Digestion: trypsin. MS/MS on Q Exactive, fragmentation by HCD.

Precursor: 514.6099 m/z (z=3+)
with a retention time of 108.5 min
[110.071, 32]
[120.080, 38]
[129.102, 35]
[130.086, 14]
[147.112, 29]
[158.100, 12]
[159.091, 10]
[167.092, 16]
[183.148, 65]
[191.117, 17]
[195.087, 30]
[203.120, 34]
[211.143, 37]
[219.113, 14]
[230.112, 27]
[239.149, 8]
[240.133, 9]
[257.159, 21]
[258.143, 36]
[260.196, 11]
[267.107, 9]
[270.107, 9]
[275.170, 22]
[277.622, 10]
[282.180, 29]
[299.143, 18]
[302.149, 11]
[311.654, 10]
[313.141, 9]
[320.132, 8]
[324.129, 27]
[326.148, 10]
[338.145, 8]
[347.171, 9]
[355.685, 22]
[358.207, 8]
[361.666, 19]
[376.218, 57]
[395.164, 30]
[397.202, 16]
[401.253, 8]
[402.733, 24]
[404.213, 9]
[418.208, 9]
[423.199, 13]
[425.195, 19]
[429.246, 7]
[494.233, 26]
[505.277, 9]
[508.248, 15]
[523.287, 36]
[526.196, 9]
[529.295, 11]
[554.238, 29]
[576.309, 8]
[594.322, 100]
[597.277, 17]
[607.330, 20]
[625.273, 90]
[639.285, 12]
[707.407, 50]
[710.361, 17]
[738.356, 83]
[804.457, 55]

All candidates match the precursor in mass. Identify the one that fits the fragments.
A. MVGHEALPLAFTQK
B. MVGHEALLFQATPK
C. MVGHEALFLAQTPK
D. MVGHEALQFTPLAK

The peptide is MVGHEALPLAFTQK (A). b and y ions matched: 15 for A, 9 for B, 9 for C and 9 for D.

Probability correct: 99%
Ion assignments:
y1 147.112
y2 275.170
y3 376.218
y4 523.287
y5 594.322
y6 707.407
y7 804.457
y7++ 402.733
b4 425.195
b5 554.238
b5++ 277.622
b6 625.273
b6++ 313.141
b7 738.356
b8++ 418.208
y1-H2O 129.102
y1-NH3 130.086
y2-H2O 257.159
y2-NH3 258.143
y3-H2O 358.207
y4-H2O 505.277
y5-H2O 576.309
a2 203.120
a4 397.202
a6 597.277
a7 710.361
int(GH-CO) 167.092
int(LP-CO) 183.148
int(AF-CO) 191.117
int(GH) 195.087
int(LP) 211.143
int(AF) 219.113
int(TQ) 230.112
int(HE) 267.107
int(ALP) 282.180
int(HEA-H2O) 320.132
int(GHE) 324.129
int(HEA) 338.145
int(GHEA) 395.164
int(VGHE) 423.199
int(PLAF) 429.246
immonium H 110.071
immonium F 120.080